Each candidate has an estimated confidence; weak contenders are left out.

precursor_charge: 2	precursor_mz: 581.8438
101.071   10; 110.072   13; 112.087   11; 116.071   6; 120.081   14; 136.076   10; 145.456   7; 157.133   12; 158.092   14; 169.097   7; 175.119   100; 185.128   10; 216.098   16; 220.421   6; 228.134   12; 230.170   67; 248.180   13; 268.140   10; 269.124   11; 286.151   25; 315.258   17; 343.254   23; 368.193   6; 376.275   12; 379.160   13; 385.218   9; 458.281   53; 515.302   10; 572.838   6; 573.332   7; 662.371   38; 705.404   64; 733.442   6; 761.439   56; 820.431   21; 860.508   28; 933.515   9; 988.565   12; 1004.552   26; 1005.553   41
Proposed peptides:
1. [+229.1629]-IN[+0.9840]GFVVQR | 0.99
PTMs: a TMT 6/10/11-plex tag on the N-terminus and deamidation on N2
Chemical formula: C50[13C]4H88N13[15N]O14
Calculated monoisotopic mass: 1161.6709 Da
Matched intensity: 72%
Bond coverage: 7 of 7
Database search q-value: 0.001
Stretches of unproven order: none
Assigned peaks:
101.071   10 "imm. Q"; 110.072   13 "?"; 112.087   11 "imm. R-NH3"; 116.071   6 "?"; 120.081   14 "imm. F"; 136.076   10 "?"; 145.456   7 "?"; 157.133   12 "?"; 158.092   14 "y1-NH3"; 169.097   7 "?"; 175.119   100 "y1"; 185.128   10 "?"; 216.098   16 "?"; 220.421   6 "?"; 228.134   12 "int(VQ)"; 230.170   67 "whole tag"; 248.180   13 "?"; 268.140   10 "?"; 269.124   11 "?"; 286.151   25 "y2-NH3"; 315.258   17 "a1"; 343.254   23 "b1"; 368.193   6 "?"; 376.275   12 "?"; 379.160   13 "?"; 385.218   9 "y3-NH3"; 458.281   53 "b2"; 515.302   10 "b3"; 572.838   6 "parent-H2O^2+"; 573.332   7 "parent-NH3^2+"; 662.371   38 "b4"; 705.404   64 "y6"; 733.442   6 "a5"; 761.439   56 "b5"; 820.431   21 "y7"; 860.508   28 "b6"; 933.515   9 "?"; 988.565   12 "b7"; 1004.552   26 "?"; 1005.553   41 "?"

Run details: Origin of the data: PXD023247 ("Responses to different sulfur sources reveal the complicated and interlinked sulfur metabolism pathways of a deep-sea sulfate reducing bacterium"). The sample under study is from Oceanidesulfovibrio marinus. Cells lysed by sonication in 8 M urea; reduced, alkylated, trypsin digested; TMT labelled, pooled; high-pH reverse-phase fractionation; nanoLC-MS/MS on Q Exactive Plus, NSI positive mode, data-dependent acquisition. Sample details: run type: fraction series; strain: CS1; material: cells. The sample was digested using trypsin. The instrument in this experiment was Q Exactive Plus; ions were fragmented by HCD.